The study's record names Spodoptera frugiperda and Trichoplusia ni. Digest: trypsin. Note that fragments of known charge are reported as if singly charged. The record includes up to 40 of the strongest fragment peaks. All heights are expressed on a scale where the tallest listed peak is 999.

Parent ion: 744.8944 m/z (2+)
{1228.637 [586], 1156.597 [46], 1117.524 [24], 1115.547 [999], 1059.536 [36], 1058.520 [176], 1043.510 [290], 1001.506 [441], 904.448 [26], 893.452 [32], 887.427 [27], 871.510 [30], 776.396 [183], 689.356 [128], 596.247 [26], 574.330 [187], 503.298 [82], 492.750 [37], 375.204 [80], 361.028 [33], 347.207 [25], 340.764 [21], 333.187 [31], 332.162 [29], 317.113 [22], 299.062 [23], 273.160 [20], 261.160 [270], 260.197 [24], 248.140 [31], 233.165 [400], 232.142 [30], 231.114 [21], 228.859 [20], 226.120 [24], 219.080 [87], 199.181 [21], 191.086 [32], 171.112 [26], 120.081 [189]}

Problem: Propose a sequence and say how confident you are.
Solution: FIIGGPQSDAGLTGR
P(correct): 99%

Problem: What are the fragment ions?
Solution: Imm-F (120.081), int IG (171.112), int PQ (226.120), y2 (232.142), a2 (233.165), b2 (261.160), y3 (333.187), y10-NH3++ (492.750), y5 (503.298), y6 (574.330), y7 (689.356), y8 (776.396), y9-NH3 (887.427), y9 (904.448), y10 (1001.506), b11 (1043.510), y11 (1058.520), y12 (1115.547), b12 (1156.597), y13 (1228.637)

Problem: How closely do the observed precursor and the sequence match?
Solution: With a calculated m/z of 744.8939, the error comes to +0.7 ppm.